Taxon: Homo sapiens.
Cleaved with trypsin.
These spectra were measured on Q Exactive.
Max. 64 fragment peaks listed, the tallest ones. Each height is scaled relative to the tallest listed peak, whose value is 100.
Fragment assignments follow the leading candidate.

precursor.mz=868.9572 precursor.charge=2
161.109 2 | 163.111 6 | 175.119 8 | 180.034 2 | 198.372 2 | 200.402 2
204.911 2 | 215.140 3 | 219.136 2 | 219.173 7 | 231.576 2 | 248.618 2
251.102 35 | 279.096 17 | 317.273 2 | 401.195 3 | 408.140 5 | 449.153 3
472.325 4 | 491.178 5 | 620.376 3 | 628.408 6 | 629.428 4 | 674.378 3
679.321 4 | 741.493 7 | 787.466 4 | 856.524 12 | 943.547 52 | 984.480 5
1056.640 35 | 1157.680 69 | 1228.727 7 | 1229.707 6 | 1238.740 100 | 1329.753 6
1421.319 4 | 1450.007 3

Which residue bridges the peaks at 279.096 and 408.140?
Observed 129.044, residue mass 129.043, matched to glutamate (E).

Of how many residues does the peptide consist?
15 amino acid residues.

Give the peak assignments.
175.119 y1 +R, 472.325 y4 +ALI, 628.408 y5 +K(fo), 741.493 y6 +I, 856.524 y7 +D, 943.547 y8 +S, 1056.640 y9 +L, 1157.680 y10 +T, 1228.727 y11 +A, 1329.753 y12 +T, 279.096 b2 +DY, 408.140 b3 +E, 491.178 b4-H2O, 251.102 a2, 215.140 internal TL

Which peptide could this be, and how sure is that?
DYETATLSDIK(fo)ALIR
Confidence in the match: fairly confident

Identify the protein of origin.
Alpha-actinin-4 (ACTN4, O43707), residues 440 to 454.

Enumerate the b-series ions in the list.
b2 and b3.